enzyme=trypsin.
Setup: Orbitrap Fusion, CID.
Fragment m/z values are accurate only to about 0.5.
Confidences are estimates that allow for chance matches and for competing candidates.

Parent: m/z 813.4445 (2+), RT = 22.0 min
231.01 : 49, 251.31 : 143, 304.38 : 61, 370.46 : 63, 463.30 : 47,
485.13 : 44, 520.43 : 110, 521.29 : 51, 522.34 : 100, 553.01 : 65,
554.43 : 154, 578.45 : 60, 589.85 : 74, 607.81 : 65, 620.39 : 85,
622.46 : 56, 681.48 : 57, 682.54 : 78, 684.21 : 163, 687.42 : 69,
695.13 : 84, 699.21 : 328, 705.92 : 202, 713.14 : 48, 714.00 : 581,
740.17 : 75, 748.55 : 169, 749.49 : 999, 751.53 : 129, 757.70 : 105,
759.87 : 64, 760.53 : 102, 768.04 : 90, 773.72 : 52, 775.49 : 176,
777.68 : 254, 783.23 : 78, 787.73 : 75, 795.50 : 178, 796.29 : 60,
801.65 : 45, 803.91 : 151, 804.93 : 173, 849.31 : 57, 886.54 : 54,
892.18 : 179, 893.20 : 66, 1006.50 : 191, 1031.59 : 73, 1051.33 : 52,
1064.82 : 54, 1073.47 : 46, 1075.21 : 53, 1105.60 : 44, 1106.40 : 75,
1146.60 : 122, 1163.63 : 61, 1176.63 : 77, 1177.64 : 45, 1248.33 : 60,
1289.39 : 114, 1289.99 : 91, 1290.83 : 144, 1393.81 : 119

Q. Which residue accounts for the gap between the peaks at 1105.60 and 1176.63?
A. The separation is 71.03, consistent with alanine (A) at residue mass 71.04.

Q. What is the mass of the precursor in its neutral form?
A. (m/z − 1.00728) × 2 = 1624.874 Da.

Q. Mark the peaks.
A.
463.30 → y4
892.18 → y8
1006.50 → y9 +N
1105.60 → y10 +V
1176.63 → y11 +A
1289.39 → y12 +L
714.00 → y13 2+ +H
620.39 → b6
849.31 → b8 +ND
1163.63 → b11 +QSV
760.53 → y7-NH3
1146.60 → b11-NH3
893.20 → y8 isotope
1177.64 → y11 isotope

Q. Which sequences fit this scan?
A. AKHLAVNDQSVTQSK, 99%

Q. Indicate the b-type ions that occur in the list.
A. b6, b8 and b11.

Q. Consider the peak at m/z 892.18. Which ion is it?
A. For m/z 892.18, the assignment is y8: the last 8 residues (DQSVTQSK), charge 1+.